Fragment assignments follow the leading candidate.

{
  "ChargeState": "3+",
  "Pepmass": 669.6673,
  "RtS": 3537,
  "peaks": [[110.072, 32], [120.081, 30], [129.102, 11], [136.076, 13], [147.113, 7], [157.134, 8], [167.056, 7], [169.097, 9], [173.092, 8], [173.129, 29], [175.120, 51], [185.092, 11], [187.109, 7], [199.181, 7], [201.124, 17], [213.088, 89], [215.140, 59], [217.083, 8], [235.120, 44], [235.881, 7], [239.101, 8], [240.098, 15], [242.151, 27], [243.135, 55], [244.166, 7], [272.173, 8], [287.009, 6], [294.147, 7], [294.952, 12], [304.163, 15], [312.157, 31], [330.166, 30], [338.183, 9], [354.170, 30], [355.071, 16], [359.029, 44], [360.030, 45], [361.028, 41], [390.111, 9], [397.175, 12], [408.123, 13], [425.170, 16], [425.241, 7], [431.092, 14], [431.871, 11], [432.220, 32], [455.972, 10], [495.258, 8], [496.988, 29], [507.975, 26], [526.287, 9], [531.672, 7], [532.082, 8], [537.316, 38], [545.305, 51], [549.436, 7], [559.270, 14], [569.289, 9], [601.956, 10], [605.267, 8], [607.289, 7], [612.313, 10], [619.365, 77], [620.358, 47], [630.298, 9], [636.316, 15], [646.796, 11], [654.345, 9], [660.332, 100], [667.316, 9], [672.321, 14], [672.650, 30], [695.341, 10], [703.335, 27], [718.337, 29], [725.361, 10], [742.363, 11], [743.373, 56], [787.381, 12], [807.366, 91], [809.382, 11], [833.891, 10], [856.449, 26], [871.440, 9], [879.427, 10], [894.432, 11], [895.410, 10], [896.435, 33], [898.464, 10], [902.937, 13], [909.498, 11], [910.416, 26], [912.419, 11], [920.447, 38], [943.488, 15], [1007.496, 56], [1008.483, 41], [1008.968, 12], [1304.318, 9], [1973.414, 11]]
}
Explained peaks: {"175.12": "y1 +R", "304.16": "y2 +E", "432.22": "y3 +Q", "545.31": "y4 +L", "660.33": "y5 +D", "807.37": "y6 +M[Oxidation]", "920.45": "y7 +L", "1007.50": "y8 +S", "243.14": "b2 +LE", "330.17": "b3 +S", "743.37": "y6-64", "856.45": "y7-64", "943.49": "y8-64", "559.27": "y9-18^2", "312.16": "b3-18", "425.24": "b4-18", "654.35": "b6-18", "215.14": "a2"}
Leading candidate: LESLQTAEQSLM[Oxidation]DLQER [almost certain]
PTMs: oxidation on M12; Formula: C82H139N23O33S; Theoretical neutral mass: 2005.9626 Da; Precursor error: +8.7 ppm; Share of listed intensity explained: 34%; From protein: Stromal interaction molecule 2 (STIM2, Q9P246); Protein positions: 252-268; Precursor neutral mass: 2005.980 Da; Residues whose order the peaks leave open: L1-E2, L4-Q9

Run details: The sample material stems from Homo sapiens. The fragments were produced by HCD.